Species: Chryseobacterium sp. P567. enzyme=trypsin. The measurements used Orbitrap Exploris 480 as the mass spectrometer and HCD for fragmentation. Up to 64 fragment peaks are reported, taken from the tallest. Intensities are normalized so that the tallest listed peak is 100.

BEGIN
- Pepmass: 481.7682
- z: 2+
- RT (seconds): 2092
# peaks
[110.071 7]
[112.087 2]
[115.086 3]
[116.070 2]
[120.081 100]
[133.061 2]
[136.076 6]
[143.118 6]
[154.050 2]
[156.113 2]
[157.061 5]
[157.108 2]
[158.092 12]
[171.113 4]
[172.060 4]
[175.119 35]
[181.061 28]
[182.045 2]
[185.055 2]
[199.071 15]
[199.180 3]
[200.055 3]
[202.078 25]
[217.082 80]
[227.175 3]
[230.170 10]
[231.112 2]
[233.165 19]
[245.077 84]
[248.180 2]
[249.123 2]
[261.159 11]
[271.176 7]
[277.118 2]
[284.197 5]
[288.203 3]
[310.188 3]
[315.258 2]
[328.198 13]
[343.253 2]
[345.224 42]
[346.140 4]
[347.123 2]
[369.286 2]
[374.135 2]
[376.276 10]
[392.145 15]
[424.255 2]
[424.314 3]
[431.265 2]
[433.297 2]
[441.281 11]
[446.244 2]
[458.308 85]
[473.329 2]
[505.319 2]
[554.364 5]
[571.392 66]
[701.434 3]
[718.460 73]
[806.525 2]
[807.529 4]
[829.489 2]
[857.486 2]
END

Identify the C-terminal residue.
Arginine, written R.

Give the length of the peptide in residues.
It contains 8 residues.

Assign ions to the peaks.
175.119 (y1) | 288.203 (y2) | 345.224 (y3) | 458.308 (y4) | 571.392 (y5) | 718.460 (y6) | 424.255 (y7^2) | 245.077 (b2) | 392.145 (b3) | 157.108 (y1-H2O) | 158.092 (y1-NH3) | 271.176 (y2-NH3) | 328.198 (y3-NH3) | 441.281 (y4-NH3) | 554.364 (y5-NH3) | 701.434 (y6-NH3) | 829.489 (y7-H2O) | 374.135 (b3-H2O) | 217.082 (a2) | 143.118 (internal-LG-CO) | 171.113 (internal-LG) | 199.180 (internal-LL-CO) | 227.175 (internal-LL) | 233.165 (internal-FL-CO) | 249.123 (internal-EF-CO) | 261.159 (internal-FL) | 277.118 (internal-EF) | 284.197 (internal-LLG) | 431.265 (internal-FLLG) | 112.087 (imm. R-NH3) | 120.081 (imm. F)

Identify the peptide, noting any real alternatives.
DEFLLGLR [0.99]

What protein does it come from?
L-lysine-epsilon aminotransferase (EG352_02385, A0AAD0YTL4, Chryseobacterium indologenes), residues 243 to 250 (shared; other genes: 2).